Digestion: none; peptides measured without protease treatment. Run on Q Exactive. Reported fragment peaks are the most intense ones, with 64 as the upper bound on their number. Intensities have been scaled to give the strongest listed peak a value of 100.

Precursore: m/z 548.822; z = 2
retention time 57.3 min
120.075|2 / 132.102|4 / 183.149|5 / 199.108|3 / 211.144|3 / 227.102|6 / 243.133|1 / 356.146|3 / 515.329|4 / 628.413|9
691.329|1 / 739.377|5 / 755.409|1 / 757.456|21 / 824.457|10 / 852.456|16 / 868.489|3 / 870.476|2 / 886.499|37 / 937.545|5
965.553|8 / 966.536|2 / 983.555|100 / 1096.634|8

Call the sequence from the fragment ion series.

Precursor m/z 548.822 at 2+ works out to 1095.629 Da neutral mass.

With water plus a proton (19.018) as the starting point, the y ladder from the C-terminus reads:
y1 132.102: +113.084 = L/I
y 515.329: +383.227 = unidentified residues
y 628.413: +113.084 = L/I
y 757.456: +129.043 = E
y 886.499: +129.043 = E
y 983.555: +97.056 = P
Spacing between the final y ion and MH+: 113.08 = L/I

Reading from the N-terminal end, the b series starts at a proton (1.007):
b2 211.144: +210.137 = tentatively L/I + P, order unknown
b 852.456: +641.312 = unidentified residues
MH+ - H2O - last b ion: 226.17 = maybe L/I + L/I

The complement of y 515.329 lies 270.14 from b 852.456: tentatively N + R, order unknown
The complement of y 132.102 lies 113.09 from b 852.456: L/I

Combined: LPEEL[270.14]LL. These steps give only the mass of each gap. Mass does not tell L from I, so L stands for either.

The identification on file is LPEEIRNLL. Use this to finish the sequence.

Gap 270.14 -> RN (270.144)
Whole peptide: calculated 1095.629 Da, measured 1095.629.

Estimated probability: 95%
Assigned peaks: 132.10 y1, 183.15 a2, 199.11 internal PE-CO, 211.14 b2, 227.10 internal PE, 243.13 internal EI, 356.15 internal PEE, 515.33 y4, 628.41 y5, 739.38 internal PEEIRN, 757.46 y6, 824.46 a7, 852.46 b7, 868.49 y7-H2O, 886.50 y7, 983.56 y8, 1096.63 parent